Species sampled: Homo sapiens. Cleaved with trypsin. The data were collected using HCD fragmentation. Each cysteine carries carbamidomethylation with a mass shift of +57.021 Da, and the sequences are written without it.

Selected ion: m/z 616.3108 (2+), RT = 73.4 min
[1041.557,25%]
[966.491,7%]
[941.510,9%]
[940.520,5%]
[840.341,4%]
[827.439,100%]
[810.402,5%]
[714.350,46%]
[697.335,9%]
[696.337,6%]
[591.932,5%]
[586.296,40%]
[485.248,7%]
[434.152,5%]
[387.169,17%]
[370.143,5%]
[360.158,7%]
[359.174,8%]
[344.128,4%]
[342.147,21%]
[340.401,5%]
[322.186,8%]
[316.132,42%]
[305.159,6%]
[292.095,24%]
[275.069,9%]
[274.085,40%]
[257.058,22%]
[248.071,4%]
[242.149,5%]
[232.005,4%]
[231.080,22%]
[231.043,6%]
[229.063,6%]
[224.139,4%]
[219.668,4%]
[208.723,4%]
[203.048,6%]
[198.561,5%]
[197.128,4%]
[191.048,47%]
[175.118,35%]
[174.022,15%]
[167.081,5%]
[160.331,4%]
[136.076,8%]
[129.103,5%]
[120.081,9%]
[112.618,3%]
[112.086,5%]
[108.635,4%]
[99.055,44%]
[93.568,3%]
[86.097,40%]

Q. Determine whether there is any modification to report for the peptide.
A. Yep: carbamylation on the N-terminus and oxidation on M1.

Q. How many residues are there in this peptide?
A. Length: 9 residues.

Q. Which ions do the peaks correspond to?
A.
* 86.097 = immonium L/I
* 112.086 = immonium R-NH3
* 120.081 = immonium F
* 136.076 = immonium Y
* 175.118 = y1
* 191.048 = b1
* 242.149 = internal LQ
* 274.085 = b2-H2O
* 292.095 = b2
* 305.159 = y2-NH3
* 322.186 = y2
* 387.169 = b3-H2O
* 485.248 = y3
* 586.296 = y4
* 696.337 = y5-H2O
* 714.350 = y5
* 827.439 = y6
* 940.520 = y7

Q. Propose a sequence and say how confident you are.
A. (+43.01)-M(+15.99)TILQTYFR
Reliability: almost certain, 99%

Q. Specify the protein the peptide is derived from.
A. V-type proton ATPase subunit G 1 (ATP6V1G1, O75348), residues 81 to 89.

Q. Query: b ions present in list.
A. b1 and b2.

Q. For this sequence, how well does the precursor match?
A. The theoretical value, m/z 616.3106, yields a relative error of +0.3 ppm.

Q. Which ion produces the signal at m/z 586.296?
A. m/z: 586.296 | Ion: y4 | Description: the last 4 residues (TYFR), charge 1+